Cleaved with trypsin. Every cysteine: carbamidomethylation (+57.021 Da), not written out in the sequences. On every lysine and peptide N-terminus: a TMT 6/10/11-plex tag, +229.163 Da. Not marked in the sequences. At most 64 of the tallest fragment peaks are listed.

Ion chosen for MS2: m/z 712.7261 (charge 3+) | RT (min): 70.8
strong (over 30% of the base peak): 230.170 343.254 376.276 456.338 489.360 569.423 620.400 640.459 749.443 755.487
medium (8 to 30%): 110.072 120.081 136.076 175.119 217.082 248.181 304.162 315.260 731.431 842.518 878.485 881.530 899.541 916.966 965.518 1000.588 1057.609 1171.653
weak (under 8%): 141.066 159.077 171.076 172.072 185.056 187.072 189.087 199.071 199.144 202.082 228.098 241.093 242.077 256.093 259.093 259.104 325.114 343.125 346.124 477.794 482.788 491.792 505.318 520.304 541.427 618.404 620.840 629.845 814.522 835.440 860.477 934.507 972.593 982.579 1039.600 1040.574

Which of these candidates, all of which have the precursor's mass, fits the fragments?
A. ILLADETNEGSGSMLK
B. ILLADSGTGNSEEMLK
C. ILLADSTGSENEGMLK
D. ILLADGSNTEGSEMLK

The answer is B.

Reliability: very high
Explained peaks:
ion	m/z
int GT-18	141.066
int GT	159.077
int GN	172.072
int AD	187.072
int SE-28	189.087
int SE-18	199.071
int NS	202.082
int SE	217.082
tag ion	230.170
int GNS-18	241.093
int EE	259.093
int GNS	259.104
a1	315.260
b1	343.254
int SEE	346.124
y1	376.276
b2	456.338
y2	489.360
a3	541.427
b3	569.423
y3	620.400
b4	640.459
y4-18	731.431
y4	749.443
b5	755.487
a6	814.522
b6	842.518
y5-18	860.477
y5	878.485
b7-18	881.530
b7	899.541
y6	965.518
a8	972.593
b8-18	982.579
b8	1000.588
b9-18	1039.600
b9	1057.609
b10	1171.653